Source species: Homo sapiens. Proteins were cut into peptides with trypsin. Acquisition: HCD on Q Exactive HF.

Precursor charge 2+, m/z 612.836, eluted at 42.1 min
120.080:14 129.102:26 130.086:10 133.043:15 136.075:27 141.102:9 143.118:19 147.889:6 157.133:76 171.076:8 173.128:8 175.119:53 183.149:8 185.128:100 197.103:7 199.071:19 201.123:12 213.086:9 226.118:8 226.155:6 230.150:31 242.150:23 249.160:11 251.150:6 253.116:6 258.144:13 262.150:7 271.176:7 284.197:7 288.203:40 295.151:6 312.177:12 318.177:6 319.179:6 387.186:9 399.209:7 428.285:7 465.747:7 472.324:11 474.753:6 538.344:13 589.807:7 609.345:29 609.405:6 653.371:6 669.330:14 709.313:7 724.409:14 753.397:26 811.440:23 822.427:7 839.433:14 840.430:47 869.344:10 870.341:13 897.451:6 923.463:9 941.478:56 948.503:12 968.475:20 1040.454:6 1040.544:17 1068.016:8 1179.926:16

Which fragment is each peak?
mz,ion
175.119,y1
262.150,y2
399.209,y3
609.345,y5
753.397,y7
840.430,y8
941.478,y9
1040.544,y10
185.128,b2
284.197,b3
822.427,y8-H2O
923.463,y9-H2O
157.133,a2
173.128,int. VT-CO
201.123,int. VT
251.150,int. LH

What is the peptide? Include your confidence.
ALVTSGSPLHSR
Estimated probability: 99%
Further peaks fit a co-eluting peptide: YIHSADIIHR, charge 2, m/z 612.83; its peaks: y2 312.177, y4 538.344, y5 653.371, y6 724.409, y7 811.440, y8 948.503